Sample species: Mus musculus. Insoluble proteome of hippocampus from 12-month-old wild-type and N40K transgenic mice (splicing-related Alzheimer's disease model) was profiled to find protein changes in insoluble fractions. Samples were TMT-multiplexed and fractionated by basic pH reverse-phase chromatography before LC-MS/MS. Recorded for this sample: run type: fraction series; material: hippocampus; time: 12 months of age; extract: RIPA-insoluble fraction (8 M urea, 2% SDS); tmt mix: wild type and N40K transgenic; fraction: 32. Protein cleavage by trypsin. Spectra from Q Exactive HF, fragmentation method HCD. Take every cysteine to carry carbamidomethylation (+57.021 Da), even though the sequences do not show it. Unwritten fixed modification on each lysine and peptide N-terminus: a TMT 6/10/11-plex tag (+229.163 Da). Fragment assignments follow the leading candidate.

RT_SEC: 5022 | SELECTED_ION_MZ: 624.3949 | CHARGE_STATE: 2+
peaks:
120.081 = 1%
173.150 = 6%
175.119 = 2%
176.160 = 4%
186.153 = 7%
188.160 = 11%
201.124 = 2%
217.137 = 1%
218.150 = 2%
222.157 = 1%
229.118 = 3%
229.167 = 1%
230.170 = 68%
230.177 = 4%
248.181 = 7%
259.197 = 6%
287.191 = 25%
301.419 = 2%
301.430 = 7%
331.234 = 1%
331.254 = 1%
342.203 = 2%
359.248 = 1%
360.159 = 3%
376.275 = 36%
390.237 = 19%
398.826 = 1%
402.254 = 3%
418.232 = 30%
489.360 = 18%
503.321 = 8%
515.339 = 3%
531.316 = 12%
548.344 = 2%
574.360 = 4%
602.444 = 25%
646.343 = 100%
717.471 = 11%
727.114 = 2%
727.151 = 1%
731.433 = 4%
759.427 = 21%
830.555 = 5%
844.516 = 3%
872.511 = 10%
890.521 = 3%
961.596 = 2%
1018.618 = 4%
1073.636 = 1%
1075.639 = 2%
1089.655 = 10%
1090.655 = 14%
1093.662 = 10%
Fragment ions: 201.124 = int. LD-CO, 229.118 = int. LD, 230.170 = whole tag, 259.197 = a1, 287.191 = b1, 342.203 = int. LDL, 359.248 = y1-NH3, 360.159 = int. MLD, 376.275 = y1, 390.237 = a2, 418.232 = b2, 489.360 = y2, 503.321 = a3, 531.316 = b3, 602.444 = y3, 646.343 = b4, 717.471 = y4, 731.433 = a5, 759.427 = b5, 830.555 = y5, 844.516 = a6, 872.511 = b6, 961.596 = y6
Top candidate: GMLDLLK, very strong, 99%
Modifications: only the fixed ones; Formula: C51[13C]8H104N10[15N]2O14S; Bond coverage: 6 of 6; From protein: MAP kinase-activating death domain protein (Madd, Q80U28); Residues whose order the peaks leave open: none